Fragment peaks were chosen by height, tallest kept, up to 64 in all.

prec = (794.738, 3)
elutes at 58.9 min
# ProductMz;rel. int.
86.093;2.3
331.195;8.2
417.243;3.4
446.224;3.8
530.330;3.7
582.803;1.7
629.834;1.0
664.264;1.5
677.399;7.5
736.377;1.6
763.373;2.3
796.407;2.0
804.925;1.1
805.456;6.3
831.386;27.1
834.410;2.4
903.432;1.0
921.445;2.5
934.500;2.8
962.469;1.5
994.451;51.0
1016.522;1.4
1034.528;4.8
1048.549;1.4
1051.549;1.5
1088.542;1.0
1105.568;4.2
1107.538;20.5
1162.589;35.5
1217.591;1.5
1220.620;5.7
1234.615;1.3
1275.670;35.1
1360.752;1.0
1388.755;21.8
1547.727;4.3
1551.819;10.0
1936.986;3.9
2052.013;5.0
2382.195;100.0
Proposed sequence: SIDNPHVASLQIIYGDNVDPSK (0.99)
Chemical formula: C104H164N28O36
Monoisotopic mass: 2381.1863 Da
Matched intensity: 87%
Cleavages seen: 11 of 21
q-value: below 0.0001
Protein: S-adenosylmethionine synthetase (CPM_0006, A0A1N5RYP3)
Location: 348-369
Species: Cuniculiplasma divulgatum
Precursor neutral mass: 2381.192 Da
Matched peaks: 331.195 [y3]; 446.224 [y4]; 831.386 [y8]; 994.451 [y9]; 1107.538 [y10]; 1220.620 [y11]; 763.373 [b7]; 834.410 [b8]; 921.445 [b9]; 1034.528 [b10]; 1162.589 [b11]; 1275.670 [b12]; 1388.755 [b13]; 1551.819 [b14]; 804.925 [b15^2+]; 1936.986 [b18]; 2052.013 [b19]; 903.432 [b9-H2O]; 1016.522 [b10-H2O]; 796.407 [b15-NH3^2+]; 2382.195 [parent]

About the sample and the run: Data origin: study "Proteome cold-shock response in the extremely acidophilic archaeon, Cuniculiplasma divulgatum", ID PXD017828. Taxon: Cuniculiplasma divulgatum. Recorded for this sample: strain: S5 (JCM 30642T); material: cells; medium: modified DSMZ medium 88. Protease for the digest: trypsin.